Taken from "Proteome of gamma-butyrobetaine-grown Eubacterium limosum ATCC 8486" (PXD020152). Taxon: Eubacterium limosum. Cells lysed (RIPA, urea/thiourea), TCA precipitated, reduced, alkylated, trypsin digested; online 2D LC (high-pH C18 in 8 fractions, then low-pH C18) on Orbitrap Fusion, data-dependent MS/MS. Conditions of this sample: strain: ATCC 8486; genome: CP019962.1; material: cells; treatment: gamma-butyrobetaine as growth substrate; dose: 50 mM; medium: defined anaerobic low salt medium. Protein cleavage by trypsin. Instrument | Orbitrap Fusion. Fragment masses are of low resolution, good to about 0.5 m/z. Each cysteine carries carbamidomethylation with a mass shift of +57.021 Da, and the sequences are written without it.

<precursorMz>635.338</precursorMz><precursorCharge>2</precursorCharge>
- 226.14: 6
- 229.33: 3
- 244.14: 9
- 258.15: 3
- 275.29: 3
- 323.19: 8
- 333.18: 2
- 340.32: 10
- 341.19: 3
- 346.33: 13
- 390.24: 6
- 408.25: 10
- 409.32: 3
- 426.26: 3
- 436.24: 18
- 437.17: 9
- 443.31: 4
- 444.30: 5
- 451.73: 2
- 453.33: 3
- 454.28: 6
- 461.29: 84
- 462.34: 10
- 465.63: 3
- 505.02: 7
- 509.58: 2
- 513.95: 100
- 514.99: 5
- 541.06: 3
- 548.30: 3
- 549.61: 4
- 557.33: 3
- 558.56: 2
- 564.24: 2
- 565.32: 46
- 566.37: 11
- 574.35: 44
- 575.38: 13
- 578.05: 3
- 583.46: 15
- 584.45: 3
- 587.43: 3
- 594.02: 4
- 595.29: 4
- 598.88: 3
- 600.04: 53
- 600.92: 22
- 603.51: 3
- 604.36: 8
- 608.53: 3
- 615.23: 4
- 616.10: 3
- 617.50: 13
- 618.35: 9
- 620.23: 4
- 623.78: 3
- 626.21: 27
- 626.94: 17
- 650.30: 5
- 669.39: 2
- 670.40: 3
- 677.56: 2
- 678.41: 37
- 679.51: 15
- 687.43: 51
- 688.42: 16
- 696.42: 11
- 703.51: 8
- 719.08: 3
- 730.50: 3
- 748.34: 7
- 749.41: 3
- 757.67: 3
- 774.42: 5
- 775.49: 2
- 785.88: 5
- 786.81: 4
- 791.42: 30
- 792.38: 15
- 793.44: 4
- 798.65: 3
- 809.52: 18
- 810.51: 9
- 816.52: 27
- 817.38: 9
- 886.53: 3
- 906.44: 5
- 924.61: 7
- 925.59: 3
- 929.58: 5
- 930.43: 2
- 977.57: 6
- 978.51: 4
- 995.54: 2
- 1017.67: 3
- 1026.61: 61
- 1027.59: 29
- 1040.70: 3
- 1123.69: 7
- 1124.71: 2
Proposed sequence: ENPLELLDAQK
Assignment confidence: almost certain
PTMs: none
Formula: C55H92N14O20
Share of listed intensity explained: 71%
Bonds covered: 8 of 10
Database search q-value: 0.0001
Neutral mass: 1268.661 Da
Marked peaks: y9^2+ at 513.95 | y4 at 461.29 | y9 at 1026.61 | y6 at 687.43 | b5-H2O at 565.32 | y5 at 574.35 | b6-H2O at 678.41 | b7-H2O at 791.42 | y9 iso1 at 1027.59 | precursor-H2O^2+ at 626.21 | y7 at 816.52 | b7 at 809.52 | b4-H2O at 436.24 | y6 iso1 at 688.42 | b6-H2O iso1 at 679.51 | b5 at 583.46 | b7-H2O iso1 at 792.38 | y5 iso1 at 575.38 | y3 at 346.33 | b5-H2O iso1 at 566.37 | b6 at 696.42 | y4 iso1 at 462.34 | y7 iso1 at 817.38 | b2 at 244.14 | b7 iso1 at 810.51 | b3-H2O at 323.19 | b8 at 924.61 | b9-H2O at 977.57 | b2-H2O at 226.14 | b4 at 454.28 | y8 at 929.58 | b8-H2O at 906.44 | y4-NH3 at 444.30 | y4-H2O at 443.31 | b8 iso1 at 925.59 | y2 at 275.29 | a4 at 426.26 | y6-NH3 at 670.40 | y5-NH3 at 557.33 | y2-NH3 at 258.15 | b5 iso1 at 584.45 | b9 at 995.54 | y8 iso1 at 930.43